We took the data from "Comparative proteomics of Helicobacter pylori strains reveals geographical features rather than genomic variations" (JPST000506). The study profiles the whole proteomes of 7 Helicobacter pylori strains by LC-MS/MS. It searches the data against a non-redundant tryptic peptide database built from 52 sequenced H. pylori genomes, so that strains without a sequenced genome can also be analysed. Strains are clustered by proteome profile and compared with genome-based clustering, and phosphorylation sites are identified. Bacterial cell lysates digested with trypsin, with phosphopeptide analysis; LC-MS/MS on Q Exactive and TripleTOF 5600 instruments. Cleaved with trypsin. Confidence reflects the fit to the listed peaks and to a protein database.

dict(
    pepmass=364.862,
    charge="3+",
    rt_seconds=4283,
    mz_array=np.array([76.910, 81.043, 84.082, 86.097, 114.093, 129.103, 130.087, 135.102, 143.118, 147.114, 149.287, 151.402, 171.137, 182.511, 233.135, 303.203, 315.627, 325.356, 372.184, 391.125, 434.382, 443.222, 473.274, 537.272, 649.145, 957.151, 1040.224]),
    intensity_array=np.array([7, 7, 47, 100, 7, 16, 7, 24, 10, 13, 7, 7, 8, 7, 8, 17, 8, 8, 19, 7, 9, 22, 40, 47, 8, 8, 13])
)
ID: KQDALSM[+15.9949]GVK
Confidence in the match: near certain, 99%
Other possibilities: none found
Modified residues: oxidation on M7 | Molecular formula: C45H81N13O16S | Share of listed intensity explained: 68% | Bond coverage: 5 of 9 | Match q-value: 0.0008 | Residues whose order the peaks leave open: K1-D3, S6-M7, G8-V9
Fragment matches: 86.10 is immonium L/I, 537.27 is y5, 84.08 is immonium K-NH3, 473.27 is y5-CH4SO, 443.22 is b4, 372.18 is b3, 303.20 is y3, 129.10 is y1-H2O, 147.11 is y1, 130.09 is y1-NH3